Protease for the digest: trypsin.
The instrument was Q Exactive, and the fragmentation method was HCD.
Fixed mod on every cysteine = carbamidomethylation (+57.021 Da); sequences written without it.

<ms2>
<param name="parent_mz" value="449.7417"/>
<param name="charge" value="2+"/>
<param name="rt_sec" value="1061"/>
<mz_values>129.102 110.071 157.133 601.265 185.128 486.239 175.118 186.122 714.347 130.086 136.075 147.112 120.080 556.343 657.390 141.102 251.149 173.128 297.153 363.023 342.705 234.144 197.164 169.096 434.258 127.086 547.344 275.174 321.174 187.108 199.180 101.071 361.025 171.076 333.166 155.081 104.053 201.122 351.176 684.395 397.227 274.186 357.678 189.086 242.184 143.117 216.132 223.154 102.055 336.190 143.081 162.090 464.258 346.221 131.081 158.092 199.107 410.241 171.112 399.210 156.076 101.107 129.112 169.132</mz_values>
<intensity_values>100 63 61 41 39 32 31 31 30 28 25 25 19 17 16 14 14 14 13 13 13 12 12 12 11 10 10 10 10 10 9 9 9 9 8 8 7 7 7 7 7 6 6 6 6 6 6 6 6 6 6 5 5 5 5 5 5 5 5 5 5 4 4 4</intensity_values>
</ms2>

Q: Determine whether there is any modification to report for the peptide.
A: No, none.

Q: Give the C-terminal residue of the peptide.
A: That is arginine (R).

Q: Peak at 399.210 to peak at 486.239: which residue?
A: The residue mass of serine (S) is 87.032, which matches the gap of 87.029.

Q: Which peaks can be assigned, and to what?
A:
- y(1), 175.118
- y(3), 399.210
- y(4), 486.239
- y(5), 601.265
- y(6), 714.347
- y(6)^2, 357.678
- b(2), 185.128
- y(1)-NH3, 158.092
- a(2), 157.133
- H immonium, 110.071
- R immonium, 129.112

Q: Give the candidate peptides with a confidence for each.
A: ALLDSSHR (prob. 0.98)